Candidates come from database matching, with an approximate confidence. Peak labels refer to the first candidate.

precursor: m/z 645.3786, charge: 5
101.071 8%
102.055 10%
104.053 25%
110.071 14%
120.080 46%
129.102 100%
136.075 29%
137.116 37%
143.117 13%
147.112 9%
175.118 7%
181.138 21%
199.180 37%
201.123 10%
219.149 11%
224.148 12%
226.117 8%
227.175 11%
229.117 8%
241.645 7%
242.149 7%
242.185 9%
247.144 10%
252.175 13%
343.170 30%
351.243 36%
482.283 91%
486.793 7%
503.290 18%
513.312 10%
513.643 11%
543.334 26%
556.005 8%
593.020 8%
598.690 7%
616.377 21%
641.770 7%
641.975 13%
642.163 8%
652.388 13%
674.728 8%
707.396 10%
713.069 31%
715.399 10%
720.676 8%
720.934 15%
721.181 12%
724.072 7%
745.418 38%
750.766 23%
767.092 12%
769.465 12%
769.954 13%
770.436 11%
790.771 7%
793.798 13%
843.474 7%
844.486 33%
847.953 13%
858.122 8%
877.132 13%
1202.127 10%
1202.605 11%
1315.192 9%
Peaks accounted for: 745.418 is y6 | 844.486 is y7 | 713.069 is b18 3+ | 343.170 is b3 | 543.334 is y9 2+ | 750.766 is b19 3+ | 616.377 is y5 | 503.290 is y4 | 641.975 is p-NH3 5+ M+1 | 769.465 is b13 2+ | 513.643 is b13 3+ M+1 | 102.055 is Imm-E | 513.312 is b13 3+ | 101.071 is Imm-Q | 556.005 is b14 3+ | 674.728 is b17 3+ | 175.118 is y1 | 486.793 is y8 2+ | 598.690 is b15 3+ | 641.770 is p-NH3 5+
Sequence: ARDLRGKKKEELLKQLDDLKVELSQLR selected as M+1
Confidence in the match: fairly high
Formula: C140H249N43O43 | Monoisotopic mass: 3220.8619 Da | Matched intensity: 30% | Cleavages seen: 12 of 26 | Measured neutral mass: 3221.857 Da (M+1 peak)

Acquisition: Sample from Homo sapiens. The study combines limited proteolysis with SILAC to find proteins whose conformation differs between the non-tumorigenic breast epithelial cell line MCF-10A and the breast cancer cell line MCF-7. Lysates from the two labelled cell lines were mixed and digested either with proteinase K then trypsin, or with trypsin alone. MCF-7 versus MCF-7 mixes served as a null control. The sample: material: cell lysate; method: SILAC, Q Exactive; silac pair: MCF-10A vs MCF-7. The digesting enzyme was trypsin. The fragments were produced by HCD.